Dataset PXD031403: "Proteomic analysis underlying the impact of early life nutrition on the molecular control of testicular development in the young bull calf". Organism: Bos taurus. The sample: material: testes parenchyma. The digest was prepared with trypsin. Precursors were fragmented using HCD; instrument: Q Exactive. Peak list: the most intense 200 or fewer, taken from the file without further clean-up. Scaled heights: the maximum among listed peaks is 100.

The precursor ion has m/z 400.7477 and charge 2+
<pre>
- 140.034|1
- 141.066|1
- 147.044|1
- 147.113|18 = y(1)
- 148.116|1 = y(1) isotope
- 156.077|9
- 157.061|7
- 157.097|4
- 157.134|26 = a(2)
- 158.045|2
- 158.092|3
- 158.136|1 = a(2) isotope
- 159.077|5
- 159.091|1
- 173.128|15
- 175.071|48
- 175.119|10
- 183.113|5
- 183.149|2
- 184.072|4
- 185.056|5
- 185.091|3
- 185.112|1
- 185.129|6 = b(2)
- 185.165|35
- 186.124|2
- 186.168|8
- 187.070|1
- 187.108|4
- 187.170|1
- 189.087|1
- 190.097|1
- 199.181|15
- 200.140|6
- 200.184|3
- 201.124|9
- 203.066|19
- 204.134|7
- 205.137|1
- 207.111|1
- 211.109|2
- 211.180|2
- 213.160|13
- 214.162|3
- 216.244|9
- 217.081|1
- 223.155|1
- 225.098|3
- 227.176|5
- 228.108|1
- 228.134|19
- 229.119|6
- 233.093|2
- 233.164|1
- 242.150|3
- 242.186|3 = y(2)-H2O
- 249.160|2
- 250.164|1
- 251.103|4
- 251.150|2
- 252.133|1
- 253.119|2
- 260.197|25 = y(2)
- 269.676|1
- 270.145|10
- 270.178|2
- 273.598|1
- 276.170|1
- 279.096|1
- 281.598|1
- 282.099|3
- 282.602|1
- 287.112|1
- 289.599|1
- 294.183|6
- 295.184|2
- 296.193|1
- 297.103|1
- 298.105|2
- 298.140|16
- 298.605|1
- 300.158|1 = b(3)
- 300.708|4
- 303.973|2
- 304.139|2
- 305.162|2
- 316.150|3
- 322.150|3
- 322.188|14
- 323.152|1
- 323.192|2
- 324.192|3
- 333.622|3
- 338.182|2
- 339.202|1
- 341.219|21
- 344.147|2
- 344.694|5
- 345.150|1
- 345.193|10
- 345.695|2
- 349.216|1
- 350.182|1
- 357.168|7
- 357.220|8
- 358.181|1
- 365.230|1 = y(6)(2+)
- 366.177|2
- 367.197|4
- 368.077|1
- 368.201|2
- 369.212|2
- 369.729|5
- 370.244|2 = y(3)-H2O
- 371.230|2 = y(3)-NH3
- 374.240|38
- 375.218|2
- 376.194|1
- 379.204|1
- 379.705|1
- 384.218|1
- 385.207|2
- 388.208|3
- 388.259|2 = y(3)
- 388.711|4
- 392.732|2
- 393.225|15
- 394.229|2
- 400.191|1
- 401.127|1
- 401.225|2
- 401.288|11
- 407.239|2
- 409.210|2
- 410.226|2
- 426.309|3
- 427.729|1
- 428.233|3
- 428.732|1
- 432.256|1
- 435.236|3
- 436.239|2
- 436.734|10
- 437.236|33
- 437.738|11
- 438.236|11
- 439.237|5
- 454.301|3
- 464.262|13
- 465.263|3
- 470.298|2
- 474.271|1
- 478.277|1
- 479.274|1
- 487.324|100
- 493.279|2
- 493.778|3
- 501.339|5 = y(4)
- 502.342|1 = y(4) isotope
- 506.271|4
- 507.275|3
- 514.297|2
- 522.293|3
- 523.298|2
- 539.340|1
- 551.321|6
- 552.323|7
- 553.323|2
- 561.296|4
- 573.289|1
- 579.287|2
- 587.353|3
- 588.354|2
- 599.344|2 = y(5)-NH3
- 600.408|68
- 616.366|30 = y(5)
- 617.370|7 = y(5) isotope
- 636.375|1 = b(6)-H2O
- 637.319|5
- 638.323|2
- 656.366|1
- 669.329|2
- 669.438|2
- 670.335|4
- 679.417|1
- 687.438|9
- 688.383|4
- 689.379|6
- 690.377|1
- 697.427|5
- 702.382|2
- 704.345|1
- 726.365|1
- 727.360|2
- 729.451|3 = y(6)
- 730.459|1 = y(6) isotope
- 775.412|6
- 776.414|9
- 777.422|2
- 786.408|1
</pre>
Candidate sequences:
1. ALDLQIK - probable, 90%
Theoretical neutral mass: 799.4804 Da; Mass error: +0.6 ppm; Matched intensity: 13%; Bonds covered: 6 of 6; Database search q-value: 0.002; Protein: Nesprin-2 (SYNE2, F1MF78); Residues: 3063-3069; Neutral mass: 799.481 Da; Order not fixed by the main ion series: none
Apparently also in the isolation window: VIIPSHLAYGK [z=3] - 204.134 [y(2)]; 213.160 [b(2)]; 367.197 [y(3)]; 438.236 [y(4)]; 551.321 [y(5)]; 775.412 [y(7)]